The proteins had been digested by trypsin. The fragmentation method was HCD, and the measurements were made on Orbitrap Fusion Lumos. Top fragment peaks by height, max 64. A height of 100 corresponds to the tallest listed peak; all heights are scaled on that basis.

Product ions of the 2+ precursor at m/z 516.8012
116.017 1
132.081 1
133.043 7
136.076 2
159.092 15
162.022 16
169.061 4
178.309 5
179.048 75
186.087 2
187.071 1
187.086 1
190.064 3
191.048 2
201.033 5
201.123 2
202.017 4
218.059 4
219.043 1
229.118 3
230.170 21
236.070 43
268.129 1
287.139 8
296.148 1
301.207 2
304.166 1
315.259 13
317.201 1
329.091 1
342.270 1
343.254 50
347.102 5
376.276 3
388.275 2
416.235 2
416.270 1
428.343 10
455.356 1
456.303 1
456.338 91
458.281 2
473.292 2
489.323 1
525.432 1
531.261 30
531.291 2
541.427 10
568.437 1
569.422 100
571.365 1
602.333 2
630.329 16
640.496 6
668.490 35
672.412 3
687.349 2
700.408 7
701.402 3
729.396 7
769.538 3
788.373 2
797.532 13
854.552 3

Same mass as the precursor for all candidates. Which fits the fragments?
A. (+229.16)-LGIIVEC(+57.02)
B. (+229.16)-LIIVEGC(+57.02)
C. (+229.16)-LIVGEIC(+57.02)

Answer: B, (+229.16)-LIIVEGC(+57.02).

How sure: high
Marked peaks: 133.043 imm(C(cam)), 169.061 internal EG-H2O, 179.048 y1, 187.071 internal EG, 201.123 internal VE-CO, 218.059 y2-H2O, 229.118 internal VE, 230.170 cleaved tag, 236.070 y2, 315.259 a1, 343.254 b1, 347.102 y3-H2O, 428.343 a2, 456.338 b2, 541.427 a3, 569.422 b3, 640.496 a4, 668.490 b4, 769.538 a5, 797.532 b5, 854.552 b6